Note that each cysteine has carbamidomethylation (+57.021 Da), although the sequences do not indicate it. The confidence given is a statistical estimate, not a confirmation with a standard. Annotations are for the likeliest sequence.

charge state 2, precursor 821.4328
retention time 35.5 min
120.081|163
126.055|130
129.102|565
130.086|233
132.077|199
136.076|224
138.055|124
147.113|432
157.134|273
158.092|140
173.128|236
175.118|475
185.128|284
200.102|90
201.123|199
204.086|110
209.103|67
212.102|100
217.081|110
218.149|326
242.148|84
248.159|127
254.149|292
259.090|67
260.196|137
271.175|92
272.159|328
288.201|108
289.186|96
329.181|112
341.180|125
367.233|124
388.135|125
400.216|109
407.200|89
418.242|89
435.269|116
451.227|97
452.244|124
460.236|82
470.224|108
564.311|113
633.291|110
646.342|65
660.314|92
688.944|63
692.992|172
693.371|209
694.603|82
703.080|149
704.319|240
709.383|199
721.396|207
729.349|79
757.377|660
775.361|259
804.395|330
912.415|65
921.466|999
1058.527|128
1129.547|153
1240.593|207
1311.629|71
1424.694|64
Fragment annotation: 921.466: y8 | 129.102: y1-H2O | 147.113: y1 | 272.159: b3 | 218.149: y2 | 254.149: b3-H2O | 185.128: b2 | 157.134: a2 | 704.319: internal PDKEYA | 130.086: y1-NH3 | 136.076: immonium Y | 721.396: b7 | 1240.593: y11-NH3 | 709.383: y6 | 201.123: y2-NH3 | 1129.547: y10 | 1058.527: y9 | 341.180: internal PDK | 452.244: y4 | 367.233: b4-H2O | 329.181: internal SIQ | 400.216: internal SIQA | 470.224: internal PDKE | 289.186: y3 | 271.175: y3-H2O | 200.102: internal QA | 242.148: internal IQ | 209.103: internal AH | 1424.694: b13
Sequences that fit: {"ALSIQAHPDKEYAAK": "very high"}
Modified residues: none
Elemental formula: C73H116N20O23
Error: -0.7 ppm
Cleavages seen: 10 of 14
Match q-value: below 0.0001
Protein match: Mannose-6-phosphate isomerase (A0A3Q0KIY2)
Residues: 96-110
Organism: Schistosoma mansoni
Order not shown by the fragments: A1-L2, I4-Q5, P8-D9, K10-E11

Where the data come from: The sample was taken from Schistosoma mansoni. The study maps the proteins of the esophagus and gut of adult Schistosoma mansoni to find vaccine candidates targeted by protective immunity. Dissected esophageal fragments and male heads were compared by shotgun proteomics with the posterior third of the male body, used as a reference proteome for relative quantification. Conditions of this sample: material: male posterior third (back end); time: adult, 45 days after mouse infection; sex: male. Protease: trypsin.